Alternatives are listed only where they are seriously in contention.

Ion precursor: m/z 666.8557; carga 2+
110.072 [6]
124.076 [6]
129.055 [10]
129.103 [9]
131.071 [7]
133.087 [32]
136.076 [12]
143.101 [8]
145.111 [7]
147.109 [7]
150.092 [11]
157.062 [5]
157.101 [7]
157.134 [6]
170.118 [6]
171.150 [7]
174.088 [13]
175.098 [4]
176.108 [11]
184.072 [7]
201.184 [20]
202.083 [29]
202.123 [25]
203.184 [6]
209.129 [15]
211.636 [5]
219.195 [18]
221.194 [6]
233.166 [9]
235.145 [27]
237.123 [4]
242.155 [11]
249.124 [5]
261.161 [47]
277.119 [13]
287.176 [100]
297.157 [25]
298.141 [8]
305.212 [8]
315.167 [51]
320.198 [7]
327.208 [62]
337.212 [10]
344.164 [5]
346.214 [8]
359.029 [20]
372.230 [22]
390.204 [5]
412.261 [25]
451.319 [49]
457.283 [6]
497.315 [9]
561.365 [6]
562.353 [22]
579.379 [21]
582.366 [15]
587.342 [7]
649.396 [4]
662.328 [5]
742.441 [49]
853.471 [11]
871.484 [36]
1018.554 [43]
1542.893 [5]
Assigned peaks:
- Imm-Y, 136.076
- a2, 174.088
- b2-H2O, 184.072
- b2, 202.083
- int(LF-CO), 233.166
- int(FE-CO), 249.124
- int(LF), 261.161
- int(FE), 277.119
- b3-H2O, 297.157
- b3-NH3, 298.141
- cleaved tag, 305.212
- b3, 315.167
- int(LFE), 390.204
- y1, 451.319
- y2-H2O, 561.365
- y2-NH3, 562.353
- y2, 579.379
- y3, 742.441
- y4-H2O, 853.471
- y4, 871.484
- y5, 1018.554
Proposed peptide: NSLFEYQK(+304.21)
Chance of being right: 99%
Error: -4.5 ppm
Intensity explained: 44%
Bond coverage: 6 of 7
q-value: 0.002
Measured neutral mass: 1331.697 Da
Order taken from the database: N1-S2

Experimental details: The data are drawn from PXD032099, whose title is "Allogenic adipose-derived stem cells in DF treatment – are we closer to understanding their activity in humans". Sample organism: Homo sapiens. The sample: material: wound scraping; clinical group: neuropathic diabetic foot ulcer. Protease for the digest: trypsin. Instrument for these spectra: Q Exactive. Peaks come from MaxQuant's processed lists, in which most multiply charged fragments are given as 1+.